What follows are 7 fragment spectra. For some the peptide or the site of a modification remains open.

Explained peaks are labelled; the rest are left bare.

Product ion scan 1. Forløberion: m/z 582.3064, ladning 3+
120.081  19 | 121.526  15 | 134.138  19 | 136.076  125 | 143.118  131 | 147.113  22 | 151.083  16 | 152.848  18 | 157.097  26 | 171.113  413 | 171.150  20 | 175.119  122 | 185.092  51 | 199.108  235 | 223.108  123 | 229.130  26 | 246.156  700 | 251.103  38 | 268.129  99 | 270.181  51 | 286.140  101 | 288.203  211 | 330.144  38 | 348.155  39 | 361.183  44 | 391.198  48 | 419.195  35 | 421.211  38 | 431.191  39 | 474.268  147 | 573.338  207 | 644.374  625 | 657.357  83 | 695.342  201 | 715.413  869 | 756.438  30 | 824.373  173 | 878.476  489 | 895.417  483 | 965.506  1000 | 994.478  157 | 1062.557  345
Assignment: unidentified
Precursor neutral mass: 1743.897 Da

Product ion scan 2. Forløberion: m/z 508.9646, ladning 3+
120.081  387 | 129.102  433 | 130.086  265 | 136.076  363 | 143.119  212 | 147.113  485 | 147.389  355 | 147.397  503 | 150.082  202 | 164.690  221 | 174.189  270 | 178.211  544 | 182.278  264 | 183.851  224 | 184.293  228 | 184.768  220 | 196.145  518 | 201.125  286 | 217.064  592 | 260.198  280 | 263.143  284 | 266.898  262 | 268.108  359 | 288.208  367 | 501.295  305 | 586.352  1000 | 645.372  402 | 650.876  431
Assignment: unidentified
Precursor neutral mass: 1523.872 Da

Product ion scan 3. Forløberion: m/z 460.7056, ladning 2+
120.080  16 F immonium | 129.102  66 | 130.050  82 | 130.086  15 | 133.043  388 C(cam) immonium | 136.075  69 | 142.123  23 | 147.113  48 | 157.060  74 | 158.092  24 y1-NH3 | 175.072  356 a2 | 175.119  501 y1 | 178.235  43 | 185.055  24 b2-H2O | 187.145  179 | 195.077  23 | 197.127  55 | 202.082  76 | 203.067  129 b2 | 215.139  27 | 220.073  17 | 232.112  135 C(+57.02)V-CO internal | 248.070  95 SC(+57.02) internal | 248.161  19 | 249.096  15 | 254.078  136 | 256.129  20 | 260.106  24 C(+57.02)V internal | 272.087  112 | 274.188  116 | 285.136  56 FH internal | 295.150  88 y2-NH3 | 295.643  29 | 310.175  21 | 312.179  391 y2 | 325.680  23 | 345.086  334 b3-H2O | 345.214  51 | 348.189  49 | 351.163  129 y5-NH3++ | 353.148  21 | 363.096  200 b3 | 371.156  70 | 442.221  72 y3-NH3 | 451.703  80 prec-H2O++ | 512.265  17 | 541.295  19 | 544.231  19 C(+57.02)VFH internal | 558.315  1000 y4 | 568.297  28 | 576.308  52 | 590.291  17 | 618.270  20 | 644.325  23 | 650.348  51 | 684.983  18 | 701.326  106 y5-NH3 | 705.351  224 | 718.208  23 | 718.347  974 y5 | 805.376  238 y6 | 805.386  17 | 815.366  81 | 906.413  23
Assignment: DSC(+57.02)VFHR
Certainty: likely
Precursor neutral mass: 919.397 Da

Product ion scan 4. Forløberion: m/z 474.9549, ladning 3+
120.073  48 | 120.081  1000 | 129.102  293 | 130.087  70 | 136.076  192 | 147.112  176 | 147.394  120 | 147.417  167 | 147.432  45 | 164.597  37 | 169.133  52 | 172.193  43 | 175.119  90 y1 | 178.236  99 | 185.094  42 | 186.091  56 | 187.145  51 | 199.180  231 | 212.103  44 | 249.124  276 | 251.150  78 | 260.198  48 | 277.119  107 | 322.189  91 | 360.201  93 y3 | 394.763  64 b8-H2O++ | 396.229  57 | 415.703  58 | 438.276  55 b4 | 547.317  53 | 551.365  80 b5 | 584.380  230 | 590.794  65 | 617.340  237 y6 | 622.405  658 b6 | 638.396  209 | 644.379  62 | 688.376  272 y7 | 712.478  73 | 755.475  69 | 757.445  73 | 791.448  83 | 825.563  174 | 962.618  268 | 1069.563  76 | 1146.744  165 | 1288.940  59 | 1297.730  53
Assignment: RIPALAIASAVGQR
Certainty: very likely
Precursor error: -2.7 ppm
Matched intensity: 23%
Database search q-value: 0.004
Precursor neutral mass: 1421.843 Da

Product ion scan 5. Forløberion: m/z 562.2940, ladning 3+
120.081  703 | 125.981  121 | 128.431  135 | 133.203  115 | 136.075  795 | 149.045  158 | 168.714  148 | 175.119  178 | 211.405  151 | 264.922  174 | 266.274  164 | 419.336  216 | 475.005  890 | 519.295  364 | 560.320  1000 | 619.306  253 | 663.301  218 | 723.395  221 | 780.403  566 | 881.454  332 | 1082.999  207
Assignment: unidentified
Precursor neutral mass: 1683.860 Da

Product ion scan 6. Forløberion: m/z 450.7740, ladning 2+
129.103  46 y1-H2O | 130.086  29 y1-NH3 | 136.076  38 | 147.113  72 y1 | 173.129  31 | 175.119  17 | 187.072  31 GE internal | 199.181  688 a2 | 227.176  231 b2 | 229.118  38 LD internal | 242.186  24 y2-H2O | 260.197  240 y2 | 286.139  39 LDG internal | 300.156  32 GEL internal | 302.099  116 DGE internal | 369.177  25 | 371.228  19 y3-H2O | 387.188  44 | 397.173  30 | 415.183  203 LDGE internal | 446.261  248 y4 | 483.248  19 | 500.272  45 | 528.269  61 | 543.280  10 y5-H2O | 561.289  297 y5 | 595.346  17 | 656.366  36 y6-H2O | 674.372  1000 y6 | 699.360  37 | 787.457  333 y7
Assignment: LLLDGELK
Certainty: very likely
Precursor error: +0.7 ppm
Matched intensity: 91%
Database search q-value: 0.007
Precursor neutral mass: 899.533 Da

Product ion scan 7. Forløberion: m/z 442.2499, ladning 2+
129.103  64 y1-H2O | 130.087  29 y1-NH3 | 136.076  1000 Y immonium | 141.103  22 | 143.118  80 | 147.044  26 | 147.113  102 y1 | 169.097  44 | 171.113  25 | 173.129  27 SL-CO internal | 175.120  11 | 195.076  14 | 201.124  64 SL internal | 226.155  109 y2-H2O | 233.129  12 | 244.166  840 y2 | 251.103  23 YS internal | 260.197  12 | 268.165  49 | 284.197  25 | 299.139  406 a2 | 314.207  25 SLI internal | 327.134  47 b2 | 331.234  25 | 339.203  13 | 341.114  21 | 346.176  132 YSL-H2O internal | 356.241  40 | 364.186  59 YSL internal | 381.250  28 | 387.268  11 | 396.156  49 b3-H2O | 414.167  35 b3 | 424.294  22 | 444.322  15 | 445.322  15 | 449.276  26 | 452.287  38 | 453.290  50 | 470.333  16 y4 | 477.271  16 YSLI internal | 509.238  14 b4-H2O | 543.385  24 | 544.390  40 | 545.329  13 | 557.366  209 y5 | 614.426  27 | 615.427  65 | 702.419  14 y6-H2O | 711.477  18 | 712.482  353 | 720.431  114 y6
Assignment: YYSLIPK
Certainty: likely
Precursor neutral mass: 882.485 Da

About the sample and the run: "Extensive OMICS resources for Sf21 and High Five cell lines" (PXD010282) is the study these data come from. The study's record names Spodoptera frugiperda and Trichoplusia ni. Digested with trypsin. Charge deconvolution was applied to those fragments whose charge was readable.